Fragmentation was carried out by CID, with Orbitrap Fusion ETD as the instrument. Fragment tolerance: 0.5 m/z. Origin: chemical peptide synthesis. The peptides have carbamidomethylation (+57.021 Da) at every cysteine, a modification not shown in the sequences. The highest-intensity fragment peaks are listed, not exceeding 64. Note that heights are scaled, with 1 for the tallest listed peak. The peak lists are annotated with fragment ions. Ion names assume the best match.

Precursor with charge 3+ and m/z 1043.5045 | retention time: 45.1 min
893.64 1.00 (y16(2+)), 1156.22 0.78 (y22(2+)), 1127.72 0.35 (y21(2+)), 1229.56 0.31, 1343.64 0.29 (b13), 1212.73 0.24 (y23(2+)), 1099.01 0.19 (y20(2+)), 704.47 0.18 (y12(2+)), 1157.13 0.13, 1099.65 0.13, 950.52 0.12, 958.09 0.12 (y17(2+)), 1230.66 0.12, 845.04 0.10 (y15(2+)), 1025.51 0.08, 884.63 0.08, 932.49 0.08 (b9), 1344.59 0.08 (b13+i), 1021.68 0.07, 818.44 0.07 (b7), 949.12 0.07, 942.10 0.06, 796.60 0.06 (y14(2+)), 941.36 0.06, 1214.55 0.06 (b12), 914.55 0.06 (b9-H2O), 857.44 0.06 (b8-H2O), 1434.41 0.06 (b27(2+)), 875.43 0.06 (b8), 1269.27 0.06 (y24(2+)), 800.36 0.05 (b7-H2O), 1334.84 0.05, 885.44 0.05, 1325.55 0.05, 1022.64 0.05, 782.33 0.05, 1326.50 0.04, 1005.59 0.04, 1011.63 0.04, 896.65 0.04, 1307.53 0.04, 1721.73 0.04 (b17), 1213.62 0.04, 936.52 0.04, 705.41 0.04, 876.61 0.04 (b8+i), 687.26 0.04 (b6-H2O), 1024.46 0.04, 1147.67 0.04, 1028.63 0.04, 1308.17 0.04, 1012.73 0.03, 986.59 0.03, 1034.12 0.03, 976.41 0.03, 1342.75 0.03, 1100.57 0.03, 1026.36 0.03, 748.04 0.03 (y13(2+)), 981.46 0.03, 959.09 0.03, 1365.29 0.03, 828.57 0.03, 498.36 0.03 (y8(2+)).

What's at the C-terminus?
Arginine, i.e. R.

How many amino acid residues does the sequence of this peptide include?
The peptide is 29 residues long.

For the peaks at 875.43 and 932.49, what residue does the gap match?
A residue mass of 57.02, that of glycine (G), matches the observed gap of 57.06.

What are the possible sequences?
TTEEMLLGGPGQEPPPSPSLDDYVRSISR
Probability: 0.90
Other possibilities: -

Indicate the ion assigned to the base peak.
Identity of m/z 893.64: y16(2+) - the last 16 residues (PPPSPSLDDYVRSISR), charge 2+.

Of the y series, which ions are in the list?
y8, y12, y13, y14, y15, y16, y17, y20, y21, y22, y23 and y24.